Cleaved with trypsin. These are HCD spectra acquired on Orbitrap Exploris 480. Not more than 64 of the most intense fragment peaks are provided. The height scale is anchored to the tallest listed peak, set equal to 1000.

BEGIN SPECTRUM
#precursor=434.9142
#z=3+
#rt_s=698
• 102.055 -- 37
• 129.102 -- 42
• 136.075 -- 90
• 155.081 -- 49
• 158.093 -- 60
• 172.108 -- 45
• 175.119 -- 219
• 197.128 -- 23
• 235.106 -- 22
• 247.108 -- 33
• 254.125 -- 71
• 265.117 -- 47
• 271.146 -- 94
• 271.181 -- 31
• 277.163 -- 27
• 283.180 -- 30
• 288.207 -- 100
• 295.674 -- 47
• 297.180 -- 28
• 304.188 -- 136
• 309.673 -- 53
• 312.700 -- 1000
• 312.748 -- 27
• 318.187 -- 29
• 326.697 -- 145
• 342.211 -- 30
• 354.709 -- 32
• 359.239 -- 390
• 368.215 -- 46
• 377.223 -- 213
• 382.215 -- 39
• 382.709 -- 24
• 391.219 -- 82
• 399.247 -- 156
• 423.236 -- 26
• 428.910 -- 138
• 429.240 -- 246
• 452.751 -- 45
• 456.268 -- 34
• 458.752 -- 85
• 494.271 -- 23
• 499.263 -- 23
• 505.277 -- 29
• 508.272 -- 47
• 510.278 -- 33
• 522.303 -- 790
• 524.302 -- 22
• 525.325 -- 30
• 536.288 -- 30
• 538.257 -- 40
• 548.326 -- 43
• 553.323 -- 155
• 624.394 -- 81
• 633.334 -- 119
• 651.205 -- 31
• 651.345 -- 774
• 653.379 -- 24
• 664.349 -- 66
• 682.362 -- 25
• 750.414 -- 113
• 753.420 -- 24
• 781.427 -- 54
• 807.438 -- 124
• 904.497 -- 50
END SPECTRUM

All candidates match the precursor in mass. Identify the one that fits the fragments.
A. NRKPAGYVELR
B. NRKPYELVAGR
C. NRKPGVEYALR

Candidate C. Looking at matched b and y ions, we get 8 for A, 6 for B and 17 for C.

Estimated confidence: 0.99
Labelled peaks: {"Imm-E": 102.06, "Imm-Y": 136.08, "PG internal": 155.08, "y1-NH3": 158.09, "y1": 175.12, "YA internal": 235.11, "b2-NH3": 254.13, "b2": 271.15, "y2-NH3": 271.18, "b5++": 277.16, "y2": 288.21, "b6-NH3++": 318.19, "b6++": 326.70, "y3-NH3": 342.21, "y3": 359.24, "b3-NH3": 382.22, "b7-NH3++": 382.71, "b7++": 391.22, "b3": 399.25, "parent-H2O+++": 428.91, "parent-NH3+++": 429.24, "y8++": 452.75, "b9-H2O++": 499.26, "y4-NH3": 505.28, "b9++": 508.27, "y4": 522.30, "a5": 525.33, "b5-NH3": 536.29, "b5": 553.32, "y5-H2O": 633.33, "y5": 651.35, "y6": 750.41, "b7": 781.43, "y7": 807.44, "y8": 904.50}